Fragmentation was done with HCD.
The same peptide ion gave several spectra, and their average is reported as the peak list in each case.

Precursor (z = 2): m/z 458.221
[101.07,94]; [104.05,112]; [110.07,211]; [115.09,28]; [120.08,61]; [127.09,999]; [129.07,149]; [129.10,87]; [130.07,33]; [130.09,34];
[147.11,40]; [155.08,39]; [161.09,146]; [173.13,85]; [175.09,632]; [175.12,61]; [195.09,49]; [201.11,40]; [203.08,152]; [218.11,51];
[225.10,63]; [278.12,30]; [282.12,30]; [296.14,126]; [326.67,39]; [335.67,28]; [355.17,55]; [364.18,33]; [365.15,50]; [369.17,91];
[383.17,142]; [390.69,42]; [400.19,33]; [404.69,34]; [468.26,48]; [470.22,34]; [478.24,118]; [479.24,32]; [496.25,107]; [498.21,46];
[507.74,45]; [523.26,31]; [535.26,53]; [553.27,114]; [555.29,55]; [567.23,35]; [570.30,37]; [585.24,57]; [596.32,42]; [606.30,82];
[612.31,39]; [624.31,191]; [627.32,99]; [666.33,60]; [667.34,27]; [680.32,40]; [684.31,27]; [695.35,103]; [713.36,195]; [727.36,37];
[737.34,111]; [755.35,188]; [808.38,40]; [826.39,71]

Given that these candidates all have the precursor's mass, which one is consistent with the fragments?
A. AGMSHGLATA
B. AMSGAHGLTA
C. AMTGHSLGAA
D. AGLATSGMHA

Candidate C, AMTGHSLGAA.

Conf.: confident, 99%
Ions assigned: y(2) at 161.09 | y(3) at 218.11 | y(6) at 555.29 | y(7) at 612.31 | y(8) at 713.36 | b(2) at 203.08 | b(5) at 498.21 | b(6) at 585.24 | b(8) at 755.35 | b(9) at 826.39 | y(8)-H2O at 695.35 | b(6)-H2O at 567.23 | b(7)-H2O at 680.32 | b(8)-H2O at 737.34 | b(8)-H2O++ at 369.17 | b(9)-H2O at 808.38 | b(9)-H2O++ at 404.69 | a(2) at 175.09 | a(5) at 470.22 | a(8) at 727.36 | TGH-H2O internal at 278.12 | GHS internal at 282.12 | TGH internal at 296.14 | TGHS internal at 383.17 | immonium M at 104.05 | immonium H at 110.07